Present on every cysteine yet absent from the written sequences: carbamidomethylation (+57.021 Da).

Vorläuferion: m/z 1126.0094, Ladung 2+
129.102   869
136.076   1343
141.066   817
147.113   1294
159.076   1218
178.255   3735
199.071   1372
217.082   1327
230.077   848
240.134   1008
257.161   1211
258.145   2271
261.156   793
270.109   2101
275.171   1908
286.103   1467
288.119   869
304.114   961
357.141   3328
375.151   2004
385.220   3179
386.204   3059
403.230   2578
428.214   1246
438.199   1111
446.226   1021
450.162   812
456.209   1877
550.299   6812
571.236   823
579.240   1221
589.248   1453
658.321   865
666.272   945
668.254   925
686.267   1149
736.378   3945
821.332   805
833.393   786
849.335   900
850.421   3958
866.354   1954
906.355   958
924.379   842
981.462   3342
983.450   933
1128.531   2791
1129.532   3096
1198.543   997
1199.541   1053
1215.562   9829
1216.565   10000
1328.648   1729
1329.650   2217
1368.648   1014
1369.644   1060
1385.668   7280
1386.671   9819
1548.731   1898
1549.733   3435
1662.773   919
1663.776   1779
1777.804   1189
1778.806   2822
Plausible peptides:
  ASESVDNYGISFMNWFQQK - 0.99
Elemental formula: C101H143N25O32S; Precursor error: -0.4 ppm; Matched intensity: 87%; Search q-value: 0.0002; Observed mass: 2250.004 Da; Order not shown by the fragments: A1-S2
Ions assigned: 147.113 is y1; 275.171 is y2; 403.230 is y3; 550.299 is y4; 736.378 is y5; 850.421 is y6; 981.462 is y7; 1128.531 is y8; 1215.562 is y9; 1328.648 is y10; 1385.668 is y11; 1548.731 is y12; 1662.773 is y13; 1777.804 is y14; 159.076 is b2; 288.119 is b3; 375.151 is b4; 589.248 is b6; 866.354 is b8; 129.102 is y1-H2O; 257.161 is y2-H2O; 258.145 is y2-NH3; 385.220 is y3-H2O; 386.204 is y3-NH3; 833.393 is y6-NH3; 1198.543 is y9-NH3; 1368.648 is y11-NH3; 141.066 is b2-H2O; 270.109 is b3-H2O; 357.141 is b4-H2O; 456.209 is b5-H2O; 571.236 is b6-H2O; 686.267 is b7-NH3; 906.355 is b9-NH3; 199.071 is internal-SE-H2O; 217.082 is internal-SE; 230.077 is internal-DN; 286.103 is internal-SES-H2O; 304.114 is internal-SES; 450.162 is internal-DNYG; 579.240 is internal-FMNW; 136.076 is imm Y; 1129.532 is y8 13C; 1199.541 is y9-NH3 13C; 1216.565 is y9 13C; 1329.650 is y10 13C; 1369.644 is y11-NH3 13C; 1386.671 is y11 13C; 1549.733 is y12 13C; 1663.776 is y13 13C

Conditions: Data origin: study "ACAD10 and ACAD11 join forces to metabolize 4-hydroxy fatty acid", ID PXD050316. The sample was sourced from Homo sapiens. Sample details: material: cell lysate affinity pull-down; extract: anti-HA pull-down. Enzymatic digestion was performed using trypsin. Mass spectrometer Orbitrap Fusion Lumos, fragmentation HCD.